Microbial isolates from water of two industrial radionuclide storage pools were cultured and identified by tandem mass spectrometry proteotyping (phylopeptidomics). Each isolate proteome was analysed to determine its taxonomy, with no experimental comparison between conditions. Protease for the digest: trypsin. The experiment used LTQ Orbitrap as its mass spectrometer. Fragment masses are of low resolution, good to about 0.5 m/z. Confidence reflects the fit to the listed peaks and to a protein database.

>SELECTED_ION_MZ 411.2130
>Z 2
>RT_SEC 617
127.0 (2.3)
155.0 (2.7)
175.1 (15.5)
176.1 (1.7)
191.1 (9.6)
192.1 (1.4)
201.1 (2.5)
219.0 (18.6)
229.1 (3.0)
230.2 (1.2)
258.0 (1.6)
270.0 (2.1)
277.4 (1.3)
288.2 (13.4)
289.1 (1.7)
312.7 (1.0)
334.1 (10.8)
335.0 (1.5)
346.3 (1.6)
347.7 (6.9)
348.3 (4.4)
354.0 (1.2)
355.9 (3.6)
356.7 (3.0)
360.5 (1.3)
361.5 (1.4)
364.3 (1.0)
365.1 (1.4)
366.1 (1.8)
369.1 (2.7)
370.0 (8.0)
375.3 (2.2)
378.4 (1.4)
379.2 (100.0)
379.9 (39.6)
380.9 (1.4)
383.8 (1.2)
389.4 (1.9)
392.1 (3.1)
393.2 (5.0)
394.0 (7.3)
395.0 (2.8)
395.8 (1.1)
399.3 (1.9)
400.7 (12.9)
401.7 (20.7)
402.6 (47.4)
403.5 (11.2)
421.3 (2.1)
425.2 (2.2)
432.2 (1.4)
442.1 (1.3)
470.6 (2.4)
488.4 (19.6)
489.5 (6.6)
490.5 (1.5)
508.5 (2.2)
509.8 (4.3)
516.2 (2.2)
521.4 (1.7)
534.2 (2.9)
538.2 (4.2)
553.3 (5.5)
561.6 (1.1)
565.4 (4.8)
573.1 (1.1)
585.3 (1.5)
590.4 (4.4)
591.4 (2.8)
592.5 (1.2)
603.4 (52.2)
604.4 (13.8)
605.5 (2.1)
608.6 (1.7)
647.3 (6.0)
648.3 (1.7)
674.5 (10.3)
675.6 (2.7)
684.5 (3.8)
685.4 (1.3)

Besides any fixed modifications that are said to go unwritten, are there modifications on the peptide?
Yes, it carries oxidation on M1.

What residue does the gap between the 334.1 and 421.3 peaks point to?
Peak-to-peak difference 87.2; matches serine (S), residue mass 87.0.

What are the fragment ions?
175.1  y1
191.1  a2
201.1  b2-18
219.0  b2
288.2  y2
334.1  b3
402.6  parent-18(2+)
421.3  b4
488.4  y4
489.5  y4 isotope
516.2  b5-18
534.2  b5
603.4  y5
604.4  y5 isotope
647.3  b6
648.3  b6 isotope
674.5  y6
675.6  y6 isotope

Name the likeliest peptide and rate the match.
M(ox)ADSLLR - 99%

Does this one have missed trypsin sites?
None present.